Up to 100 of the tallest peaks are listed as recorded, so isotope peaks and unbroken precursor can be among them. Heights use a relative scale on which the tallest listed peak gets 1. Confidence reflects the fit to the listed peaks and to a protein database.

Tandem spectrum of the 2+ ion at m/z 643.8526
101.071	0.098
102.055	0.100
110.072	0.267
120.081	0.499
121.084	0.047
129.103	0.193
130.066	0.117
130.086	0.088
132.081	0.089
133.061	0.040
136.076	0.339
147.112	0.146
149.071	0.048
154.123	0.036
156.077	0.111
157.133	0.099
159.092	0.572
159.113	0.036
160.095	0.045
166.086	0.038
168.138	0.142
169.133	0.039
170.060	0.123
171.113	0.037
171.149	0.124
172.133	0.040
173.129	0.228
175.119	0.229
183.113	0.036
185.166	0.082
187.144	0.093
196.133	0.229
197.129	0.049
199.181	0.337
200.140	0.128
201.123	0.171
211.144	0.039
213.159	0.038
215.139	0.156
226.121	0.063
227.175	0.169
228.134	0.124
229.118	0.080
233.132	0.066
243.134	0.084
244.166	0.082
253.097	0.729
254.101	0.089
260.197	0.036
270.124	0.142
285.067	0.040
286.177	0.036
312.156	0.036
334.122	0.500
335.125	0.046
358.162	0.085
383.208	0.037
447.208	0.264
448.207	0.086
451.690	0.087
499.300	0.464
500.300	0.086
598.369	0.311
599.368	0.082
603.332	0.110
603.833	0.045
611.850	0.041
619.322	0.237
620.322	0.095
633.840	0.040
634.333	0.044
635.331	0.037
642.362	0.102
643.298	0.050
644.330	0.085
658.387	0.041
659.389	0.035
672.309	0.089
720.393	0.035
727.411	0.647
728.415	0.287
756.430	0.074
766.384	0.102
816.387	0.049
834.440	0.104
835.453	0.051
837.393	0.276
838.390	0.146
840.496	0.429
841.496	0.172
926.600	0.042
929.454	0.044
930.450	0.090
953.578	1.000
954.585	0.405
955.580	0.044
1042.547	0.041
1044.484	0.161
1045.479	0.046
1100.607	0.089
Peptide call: WM[+15.9949]LIEVPVQR - secure, 99%
Modified residues: oxidation on M2 | Elemental formula: C59H95N15O15S | Calculated mass: 1285.6853 Da | Precursor error: +4.2 ppm | Intensity explained: 42% | Backbone bonds with an ion: 7 of 9 | Protein's organism: Homo sapiens | Residues the ladder does not order: P7-Q9
Peak labels: 953.578 is y8, 727.411 is y6, 159.092 is immonium W, 334.122 is b2, 499.300 is y4, 840.496 is y7, 954.585 is y8 13C, 598.369 is y5, 728.415 is y6 13C, 447.208 is b3, 175.119 is y1, 841.496 is y7 13C, 270.124 is b2-CH4SO, 102.055 is immonium E, 101.071 is immonium Q, 1100.607 is y9, 500.300 is y4 13C, 448.207 is b3 13C, 599.368 is y5 13C, 335.125 is b2 13C, 160.095 is immonium W 13C, 955.580 is y8 13C2, 611.850 is prec-CH4SO^2, 383.208 is b3-CH4SO

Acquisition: The sample was sourced from Homo sapiens. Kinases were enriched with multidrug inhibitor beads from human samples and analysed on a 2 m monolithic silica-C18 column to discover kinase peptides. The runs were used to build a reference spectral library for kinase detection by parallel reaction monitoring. Sample details: extract: multidrug inhibitor bead kinase enrichment; method: 2 m monolithic silica-C18 column, Q Exactive. The peptides result from digestion with trypsin. Fragmentation = HCD.